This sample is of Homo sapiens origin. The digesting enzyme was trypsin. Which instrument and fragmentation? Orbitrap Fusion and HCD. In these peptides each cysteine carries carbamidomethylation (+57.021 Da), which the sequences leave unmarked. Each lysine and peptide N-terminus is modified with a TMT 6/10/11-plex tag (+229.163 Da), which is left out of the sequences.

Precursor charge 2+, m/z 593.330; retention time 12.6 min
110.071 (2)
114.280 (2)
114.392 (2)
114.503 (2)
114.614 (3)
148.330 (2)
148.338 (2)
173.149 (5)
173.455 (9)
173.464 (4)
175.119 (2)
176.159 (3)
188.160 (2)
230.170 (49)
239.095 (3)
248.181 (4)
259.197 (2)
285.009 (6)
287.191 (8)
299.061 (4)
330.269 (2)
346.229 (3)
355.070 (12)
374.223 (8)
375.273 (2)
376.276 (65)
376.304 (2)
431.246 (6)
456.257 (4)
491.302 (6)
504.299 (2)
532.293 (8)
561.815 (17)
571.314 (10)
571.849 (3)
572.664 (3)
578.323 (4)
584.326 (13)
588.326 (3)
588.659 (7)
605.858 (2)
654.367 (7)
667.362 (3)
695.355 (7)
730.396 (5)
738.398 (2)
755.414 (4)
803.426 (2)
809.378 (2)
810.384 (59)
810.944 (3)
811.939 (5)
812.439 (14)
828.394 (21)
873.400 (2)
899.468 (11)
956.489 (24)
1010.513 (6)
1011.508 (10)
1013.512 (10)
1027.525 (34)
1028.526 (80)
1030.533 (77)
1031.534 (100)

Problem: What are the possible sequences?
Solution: GSGTYDK, 99%

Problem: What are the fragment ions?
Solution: intact tag at 230.170, a1 at 259.197, b1 at 287.191, a2 at 346.229, b2 at 374.223, y1 at 376.276, b3 at 431.246, y2 at 491.302, a4 at 504.299, b4 at 532.293, prec-H2O++ at 584.326, y3 at 654.367, a5 at 667.362, b5 at 695.355, y4 at 755.414, b6 at 810.384, y5 at 812.439, y6 at 899.468

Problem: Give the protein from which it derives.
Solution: Tubulin polymerization-promoting protein family member 2 (TPPP2, P59282), residues 161 to 167.